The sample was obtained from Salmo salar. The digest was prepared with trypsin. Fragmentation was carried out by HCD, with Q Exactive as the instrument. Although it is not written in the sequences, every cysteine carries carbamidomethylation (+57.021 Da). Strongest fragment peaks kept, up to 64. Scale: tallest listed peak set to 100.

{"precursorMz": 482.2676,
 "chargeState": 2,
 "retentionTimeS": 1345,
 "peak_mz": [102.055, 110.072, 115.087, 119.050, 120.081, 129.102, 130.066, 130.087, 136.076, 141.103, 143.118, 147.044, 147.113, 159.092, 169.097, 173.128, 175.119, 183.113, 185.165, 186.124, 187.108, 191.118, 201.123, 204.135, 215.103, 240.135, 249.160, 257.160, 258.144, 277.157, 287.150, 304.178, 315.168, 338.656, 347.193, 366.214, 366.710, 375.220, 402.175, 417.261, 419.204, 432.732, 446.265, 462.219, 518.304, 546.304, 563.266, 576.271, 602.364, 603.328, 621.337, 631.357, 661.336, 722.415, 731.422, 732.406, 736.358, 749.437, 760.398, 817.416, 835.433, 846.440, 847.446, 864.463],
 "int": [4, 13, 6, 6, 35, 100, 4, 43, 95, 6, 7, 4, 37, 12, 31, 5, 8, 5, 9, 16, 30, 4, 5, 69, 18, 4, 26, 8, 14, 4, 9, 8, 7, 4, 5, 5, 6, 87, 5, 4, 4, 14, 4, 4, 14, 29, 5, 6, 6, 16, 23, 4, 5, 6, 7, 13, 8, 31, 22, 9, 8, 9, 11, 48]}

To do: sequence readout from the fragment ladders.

The precursor's neutral mass is 962.521 Da, given m/z 482.2676 and charge 2+.

y series, read from the C-terminus, beginning at water plus a proton (19.018):
y1 147.113: +128.095 = K
y2 204.135: +57.022 = G
y4 446.265: +242.130 = a gap that fits E + L/I, or K + N (order open)
y5 602.364: +156.099 = R
y6 749.437: +147.073 = F
y7 864.463: +115.026 = D
Difference between MH+ and the last y ion: 99.06 = V

Beginning at a proton (1.007), read the b ions from the N-terminus:
b2 215.103: +214.096 = a gap that fits D + V (order open)
b(n) 631.357: +416.254 = a gap of unknown composition
b(n) 760.398: +129.041 = E
b(n) 817.416: +57.018 = G
The last b ion falls 128.10 short of MH+ minus water, which corresponds to K

Joining the ladders at b 631.357 and y 446.265: 113.09 = L/I

So the match is VDFRLEGK, and its mass works out to 962.519 Da. The ladders do not distinguish L from I.

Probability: 99%
Interpreted peaks:
102.055 Imm-E
120.081 Imm-F
129.102 y1-H2O
130.087 y1-NH3
147.113 y1
186.124 y2-H2O
187.108 a2
204.135 y2
215.103 b2
304.178 internal FR
315.168 y3-H2O
366.214 y6-H2O++
366.710 y6-NH3++
375.220 y6++
417.261 internal FRL
419.204 internal DFR
432.732 y7++
446.265 y4
546.304 internal FRLE
602.364 y5
631.357 b5
731.422 y6-H2O
732.406 y6-NH3
749.437 y6
760.398 b6
817.416 b7
846.440 y7-H2O
864.463 y7